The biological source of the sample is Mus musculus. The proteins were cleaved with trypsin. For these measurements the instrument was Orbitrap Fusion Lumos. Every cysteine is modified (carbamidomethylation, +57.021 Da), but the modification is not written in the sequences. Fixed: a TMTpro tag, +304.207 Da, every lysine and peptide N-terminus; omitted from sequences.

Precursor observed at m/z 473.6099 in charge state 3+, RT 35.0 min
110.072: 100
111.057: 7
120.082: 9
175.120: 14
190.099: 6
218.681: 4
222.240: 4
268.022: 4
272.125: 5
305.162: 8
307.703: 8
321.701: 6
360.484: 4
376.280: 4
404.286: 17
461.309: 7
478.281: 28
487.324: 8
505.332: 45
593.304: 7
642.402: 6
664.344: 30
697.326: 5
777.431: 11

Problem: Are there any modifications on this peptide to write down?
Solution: Negative.

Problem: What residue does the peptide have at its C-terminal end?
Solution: Arginine (R).

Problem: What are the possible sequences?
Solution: VTHIADGVFR
Conf.: very strong

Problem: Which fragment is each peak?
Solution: y1 175.120; y4 478.281; y5 593.304; y6 664.344; y7 777.431; b1 404.286; b2 505.332; b3++ 321.701; y2-NH3 305.162; b2-H2O 487.324; int DGV 272.125; H immonium 110.072; F immonium 120.082

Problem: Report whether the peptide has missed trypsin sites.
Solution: None present.